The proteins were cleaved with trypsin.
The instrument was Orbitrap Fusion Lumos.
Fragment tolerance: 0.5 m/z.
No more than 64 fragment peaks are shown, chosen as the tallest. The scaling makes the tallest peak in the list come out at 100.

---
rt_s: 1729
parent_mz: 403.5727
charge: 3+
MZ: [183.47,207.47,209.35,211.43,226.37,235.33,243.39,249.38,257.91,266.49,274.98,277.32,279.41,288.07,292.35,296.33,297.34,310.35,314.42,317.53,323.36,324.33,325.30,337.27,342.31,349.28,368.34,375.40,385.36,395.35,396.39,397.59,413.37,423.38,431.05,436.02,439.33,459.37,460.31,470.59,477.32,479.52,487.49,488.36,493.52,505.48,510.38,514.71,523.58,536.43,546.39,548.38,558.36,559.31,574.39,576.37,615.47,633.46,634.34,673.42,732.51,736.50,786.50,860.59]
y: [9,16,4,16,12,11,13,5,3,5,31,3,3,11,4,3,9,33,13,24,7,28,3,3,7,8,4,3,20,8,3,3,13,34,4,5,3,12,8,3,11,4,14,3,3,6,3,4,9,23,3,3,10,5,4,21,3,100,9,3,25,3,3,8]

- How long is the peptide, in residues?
  The peptide has 10 residues.

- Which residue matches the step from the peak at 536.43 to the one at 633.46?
  Between the peaks lies a gap of 97.03, matching proline (P), for which the residue mass is 97.05.

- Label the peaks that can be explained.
    310.35 y2
  423.38 y3
  536.43 y4
  633.46 y5
  317.53 y5 2+
  732.51 y6
  860.59 y7
  431.05 y7 2+
  523.58 y9 2+
  349.28 b3
  477.32 b4
  576.37 b5
  673.42 b6
  337.27 b6 2+
  786.50 b7
  459.37 b4-H2O
  558.36 b5-H2O
  634.34 y5 M+1

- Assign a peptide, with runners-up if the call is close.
  YANKVPLLYK
Match probability: 99%
Also possible: nothing close